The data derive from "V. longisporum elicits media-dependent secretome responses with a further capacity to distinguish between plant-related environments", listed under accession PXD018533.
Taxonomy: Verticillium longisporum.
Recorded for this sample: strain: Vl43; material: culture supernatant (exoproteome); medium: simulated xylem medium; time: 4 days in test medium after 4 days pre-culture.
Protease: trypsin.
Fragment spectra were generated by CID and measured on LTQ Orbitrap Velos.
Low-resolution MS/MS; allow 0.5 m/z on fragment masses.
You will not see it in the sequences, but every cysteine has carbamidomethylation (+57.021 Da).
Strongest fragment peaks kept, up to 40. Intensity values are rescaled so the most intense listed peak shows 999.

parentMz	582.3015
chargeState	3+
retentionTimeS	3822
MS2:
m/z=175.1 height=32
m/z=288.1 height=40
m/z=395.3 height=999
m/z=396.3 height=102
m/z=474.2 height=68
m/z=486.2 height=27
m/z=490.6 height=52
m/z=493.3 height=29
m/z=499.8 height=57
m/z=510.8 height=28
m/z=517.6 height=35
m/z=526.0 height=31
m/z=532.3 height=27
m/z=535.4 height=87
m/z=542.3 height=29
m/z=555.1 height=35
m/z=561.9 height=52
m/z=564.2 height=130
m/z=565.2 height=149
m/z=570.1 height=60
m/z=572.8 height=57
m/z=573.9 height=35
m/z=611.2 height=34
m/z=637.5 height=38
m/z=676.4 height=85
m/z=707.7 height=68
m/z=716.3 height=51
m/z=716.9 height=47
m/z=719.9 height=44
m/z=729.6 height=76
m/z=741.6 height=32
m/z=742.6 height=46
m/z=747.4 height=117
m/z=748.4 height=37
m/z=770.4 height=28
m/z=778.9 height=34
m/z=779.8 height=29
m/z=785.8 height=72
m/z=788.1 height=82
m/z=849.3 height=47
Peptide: VAE(me)PILETMADSWIR (prob. 85%) / VAEPILE(me)TMADSWIR (prob. 5%)
Localization is not certain.
Modified residues: methylation on E3
Formula: C78H125N19O24S
Calculated mass: 1743.8866 Da
Mass error: -2.2 ppm
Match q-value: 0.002
Observed mass: 1743.883 Da
Order not fixed by the main ion series: V1-A2, E3-L6, E7-M9, D11-S12
Fragment ions under the best match: 175.1: y1+, 288.1: y2+, 474.2: y3+, 499.8: b9++, 535.4: b10++, 637.5: b6+, 676.4: y5+, 747.4: y6+, 748.4: y6+ M+1, 788.1: y13++